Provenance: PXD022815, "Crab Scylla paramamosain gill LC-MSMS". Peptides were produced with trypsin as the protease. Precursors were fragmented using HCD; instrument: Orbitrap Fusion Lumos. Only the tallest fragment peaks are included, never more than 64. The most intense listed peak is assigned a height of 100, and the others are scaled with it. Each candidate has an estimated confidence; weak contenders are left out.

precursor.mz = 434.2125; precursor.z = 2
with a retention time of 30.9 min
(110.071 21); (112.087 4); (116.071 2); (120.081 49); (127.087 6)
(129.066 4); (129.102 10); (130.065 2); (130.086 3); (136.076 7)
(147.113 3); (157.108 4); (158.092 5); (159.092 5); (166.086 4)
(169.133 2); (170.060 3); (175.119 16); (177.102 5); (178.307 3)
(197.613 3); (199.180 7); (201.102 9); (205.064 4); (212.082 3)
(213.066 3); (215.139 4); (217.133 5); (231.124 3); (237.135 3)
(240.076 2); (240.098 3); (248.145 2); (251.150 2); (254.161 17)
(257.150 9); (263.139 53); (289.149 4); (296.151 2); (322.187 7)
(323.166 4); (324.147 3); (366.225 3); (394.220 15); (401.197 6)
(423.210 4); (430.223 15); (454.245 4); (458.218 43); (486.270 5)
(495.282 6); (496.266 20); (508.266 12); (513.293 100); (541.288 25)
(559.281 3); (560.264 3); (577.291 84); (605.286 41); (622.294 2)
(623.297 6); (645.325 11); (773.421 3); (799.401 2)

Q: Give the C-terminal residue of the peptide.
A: That is phenylalanine (F).

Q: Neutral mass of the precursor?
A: Subtract 1.00728 from the m/z and multiply the result by 2: 866.410 Da.

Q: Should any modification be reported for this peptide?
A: Yes. Mods: oxidation on M3.

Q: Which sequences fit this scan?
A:
- RPM(+15.99)GFPF: 98%

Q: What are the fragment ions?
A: 577.291 a5, 263.139 y2, 120.081 imm. F, 458.218 b4, 605.286 b5, 541.288 b5-CH4SO, 254.161 b2, 394.220 b4-CH4SO, 430.223 a4, 401.197 b3, 112.087 imm. R-NH3, 166.086 y1, 237.135 b2-NH3